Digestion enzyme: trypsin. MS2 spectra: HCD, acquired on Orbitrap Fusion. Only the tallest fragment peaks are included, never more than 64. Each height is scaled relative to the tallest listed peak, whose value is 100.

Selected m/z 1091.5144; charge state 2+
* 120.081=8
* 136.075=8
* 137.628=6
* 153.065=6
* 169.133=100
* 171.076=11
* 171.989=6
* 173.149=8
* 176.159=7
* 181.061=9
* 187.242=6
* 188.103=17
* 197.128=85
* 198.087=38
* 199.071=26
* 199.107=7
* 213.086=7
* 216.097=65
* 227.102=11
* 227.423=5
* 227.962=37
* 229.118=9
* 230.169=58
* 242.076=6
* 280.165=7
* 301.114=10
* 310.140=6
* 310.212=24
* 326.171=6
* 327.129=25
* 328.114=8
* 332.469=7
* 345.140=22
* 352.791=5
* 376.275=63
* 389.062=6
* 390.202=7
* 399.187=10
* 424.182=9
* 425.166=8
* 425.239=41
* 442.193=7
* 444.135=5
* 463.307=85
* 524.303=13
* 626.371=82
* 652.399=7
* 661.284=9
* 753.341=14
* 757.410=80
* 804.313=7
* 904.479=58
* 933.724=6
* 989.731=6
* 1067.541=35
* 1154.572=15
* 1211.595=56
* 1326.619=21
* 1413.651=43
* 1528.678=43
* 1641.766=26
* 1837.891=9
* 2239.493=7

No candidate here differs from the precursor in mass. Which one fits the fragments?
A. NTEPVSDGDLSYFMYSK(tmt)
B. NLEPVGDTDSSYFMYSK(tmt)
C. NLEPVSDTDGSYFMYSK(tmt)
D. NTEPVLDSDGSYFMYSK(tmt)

D fits best.

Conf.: 99%
Peaks accounted for: 376.275 is y1, 463.307 is y2, 626.371 is y3, 757.410 is y4, 904.479 is y5, 1067.541 is y6, 1154.572 is y7, 1211.595 is y8, 1326.619 is y9, 1413.651 is y10, 1528.678 is y11, 1641.766 is y12, 1837.891 is y14, 216.097 is b2, 345.140 is b3, 442.193 is b4, 198.087 is b2-H2O, 199.071 is b2-NH3, 327.129 is b3-H2O, 328.114 is b3-NH3, 424.182 is b4-H2O, 425.166 is b4-NH3, 188.103 is a2, 169.133 is int(PV-CO), 197.128 is int(PV), 199.107 is int(EP-CO), 227.102 is int(EP), 229.118 is int(LD), 310.212 is int(PVL), 326.171 is int(EPV), 425.239 is int(PVLD), 120.081 is immonium F, 136.075 is immonium Y, 230.169 is cleaved tag